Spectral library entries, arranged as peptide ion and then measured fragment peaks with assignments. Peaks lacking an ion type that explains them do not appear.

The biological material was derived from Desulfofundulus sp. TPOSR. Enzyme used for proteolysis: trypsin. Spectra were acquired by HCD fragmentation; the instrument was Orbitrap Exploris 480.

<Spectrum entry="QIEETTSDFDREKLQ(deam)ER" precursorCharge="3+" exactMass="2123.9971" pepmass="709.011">
<masses>102.056 120.082 175.120 214.156 224.141 225.124 241.083 242.152 259.096 304.164 354.168 480.270 611.324 668.831 703.008 712.350 762.877 813.400 868.917 877.919 933.435 942.442 998.993</masses>
<heights>14 6 11 26 8 7 4 5 6 8 9 12 18 4 100 21 33 34 11 33 11 74 7</heights>
<annotation>"imm(E)" "imm(F)" "y(1)" "a(2)" "b(2)-H2O" "b(2)-NH3" "int. EE-H2O" "b(2)" "int. EE" "y(2)" "b(3)-NH3" "y(7)^2" "y(9)^2" "y(10)^2" "parent-H2O^3" "y(11)^2" "y(12)^2" "y(13)^2" "y(14)-H2O^2" "y(14)^2" "y(15)-H2O^2" "y(15)^2" "y(16)^2"</annotation>
</Spectrum>
Probability correct: 95%

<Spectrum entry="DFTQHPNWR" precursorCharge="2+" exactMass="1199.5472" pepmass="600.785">
<masses>110.072 120.081 175.120 235.109 263.104 346.140 355.183 469.735 572.297 709.357 837.417 938.464</masses>
<heights>22 29 22 31 19 9 14 12 100 49 16 17</heights>
<annotation>"imm(H)" "imm(F)" "y(1)" "a(2)" "b(2)" "b(3)-H2O" "y(5)^2" "y(7)^2" "y(4)" "y(5)" "y(6)" "y(7)"</annotation>
</Spectrum>
Probability correct: 99%

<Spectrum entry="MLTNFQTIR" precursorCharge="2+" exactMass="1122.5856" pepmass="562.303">
<masses>104.053 120.081 175.120 217.138 245.133 389.254 517.312 664.379 778.423 879.472 992.562</masses>
<heights>29 48 24 71 16 11 21 24 29 100 17</heights>
<annotation>"imm(M)" "imm(F)" "y(1)" "a(2)" "b(2)" "y(3)" "y(4)" "y(5)" "y(6)" "y(7)" "y(8)"</annotation>
</Spectrum>
Probability correct: 99%

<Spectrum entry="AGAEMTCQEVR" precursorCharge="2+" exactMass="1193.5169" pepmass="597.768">
<masses>101.072 129.066 173.093 175.119 200.104 201.089 233.097 258.110 274.189 301.153 329.149 368.180 403.233 531.290 634.302 735.350 848.379 866.391 977.419 995.435 1066.477</masses>
<heights>13 22 8 20 25 17 8 12 11 10 17 4 6 9 39 100 5 87 9 31 7</heights>
<annotation>"a(2)" "b(2)" "int. AE-CO" "y(1)" "b(3)" "int. AE" "int. MT" "int. QE" "y(2)" "a(4)" "b(4)" "y(6)^2" "y(3)" "y(4)" "y(5)" "y(6)" "y(7)-H2O" "y(7)" "y(8)-H2O" "y(8)" "y(9)"</annotation>
</Spectrum>
Probability correct: 99%